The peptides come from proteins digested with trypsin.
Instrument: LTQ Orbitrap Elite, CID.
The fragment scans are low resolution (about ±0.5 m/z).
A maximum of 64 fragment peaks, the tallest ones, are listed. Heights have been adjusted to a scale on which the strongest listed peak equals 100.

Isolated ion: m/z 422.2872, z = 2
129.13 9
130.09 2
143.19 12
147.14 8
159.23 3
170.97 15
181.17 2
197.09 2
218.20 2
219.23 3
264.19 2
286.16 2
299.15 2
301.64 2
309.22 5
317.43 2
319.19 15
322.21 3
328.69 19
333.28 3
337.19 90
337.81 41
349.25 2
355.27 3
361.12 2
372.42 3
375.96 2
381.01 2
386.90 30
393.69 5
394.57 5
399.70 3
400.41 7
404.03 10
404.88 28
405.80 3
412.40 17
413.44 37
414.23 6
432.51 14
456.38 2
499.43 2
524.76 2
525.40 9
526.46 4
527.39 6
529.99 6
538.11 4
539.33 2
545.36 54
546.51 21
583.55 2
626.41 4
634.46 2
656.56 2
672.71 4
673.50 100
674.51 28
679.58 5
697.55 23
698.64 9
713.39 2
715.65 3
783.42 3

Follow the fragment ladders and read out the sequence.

Taking the precursor at m/z 422.2872 with its charge of 2+, we get a neutral mass of 842.560 Da.

y series, read from the C-terminus, beginning at water plus a proton (19.018):
y1 147.14: +128.12 = K/Q
y2 218.20: +71.06 = A
y3 319.19: +100.99 = T
y5 545.36: +226.17 = a gap, perhaps E + P, or L/I + L/I
y6 673.50: +128.14 = K/Q
Taking the last y ion from MH+ leaves 170.07 = a gap, perhaps A + V, or G + L/I

The b ions, taken from the N-terminus, build up from a proton (1.007):
b ion 412.40: +411.39 = a gap that this step does not resolve
b ion 525.40: +113.00 = L/I
b ion 626.41: +101.01 = T
b ion 697.55: +71.14 = A
Beyond the last b ion, up to the whole peptide (MH+, less water): 128.01 = K/Q

From b 412.40, y 545.36 and the neutral mass: 113.19 = L/I

Sequence with mass gaps: (170.07 Da)(K/Q)LLTA(K/Q). Any L could be I.

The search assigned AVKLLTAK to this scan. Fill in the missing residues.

170.07 = AV (calculated 170.106)
Total: 842.559 Da calculated, 842.560 Da from the precursor.

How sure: 99%
Matched peaks: y1-18 at 129.13, a2 at 143.19, y1 at 147.14, y2 at 218.20, y3 at 319.19, y6^2 at 337.19, y7^2 at 386.90, b4 at 412.40, prec-18^2 at 413.44, b5 at 525.40, b5 13C at 526.46, y5-18 at 527.39, y5 at 545.36, y5 13C at 546.51, b6 at 626.41, y6 at 673.50, y6 13C at 674.51, b7 at 697.55, b7 13C at 698.64